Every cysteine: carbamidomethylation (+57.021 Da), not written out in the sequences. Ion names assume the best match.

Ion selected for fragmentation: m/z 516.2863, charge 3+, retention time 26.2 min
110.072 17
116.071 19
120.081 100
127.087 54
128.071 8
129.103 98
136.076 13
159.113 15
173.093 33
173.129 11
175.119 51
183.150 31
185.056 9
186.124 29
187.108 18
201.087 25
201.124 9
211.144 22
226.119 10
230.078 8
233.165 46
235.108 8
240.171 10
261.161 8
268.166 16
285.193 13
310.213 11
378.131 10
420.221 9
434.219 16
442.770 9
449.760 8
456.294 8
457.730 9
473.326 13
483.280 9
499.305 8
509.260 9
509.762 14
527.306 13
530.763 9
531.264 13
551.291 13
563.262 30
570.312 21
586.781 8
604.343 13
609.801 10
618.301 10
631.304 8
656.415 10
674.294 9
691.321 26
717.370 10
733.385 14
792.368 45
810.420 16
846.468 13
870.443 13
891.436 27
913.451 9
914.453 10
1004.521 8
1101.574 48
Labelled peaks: 175.12 y1 +R, 434.22 y3 +QM, 563.26 y4 +E, 691.32 y5 +Q, 792.37 y6 +T, 891.44 y7 +V, 1004.52 y8 +I, 1101.57 y9 +P, 551.29 y9++, 261.16 b2 +LF, 656.42 b6, 674.29 y5-NH3, 233.17 a2, 310.21 int PIV, 120.08 F immonium
Sequences that fit:
  LFGKPIVTQEQMR (0.99)
Molecular formula: C69H115N19O19S
Precursor error: +2.2 ppm
Intensity explained: 37%
Bonds covered: 9 of 12
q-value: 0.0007
Neutral mass: 1545.837 Da
Residues the ladder does not order: L1-F2, G3-K4, Q11-M12

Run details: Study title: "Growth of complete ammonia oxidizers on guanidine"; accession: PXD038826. The sample was taken from Candidatus Nitrospira inopinata. enzyme=trypsin. Instrument = Q Exactive HF; fragmentation = HCD.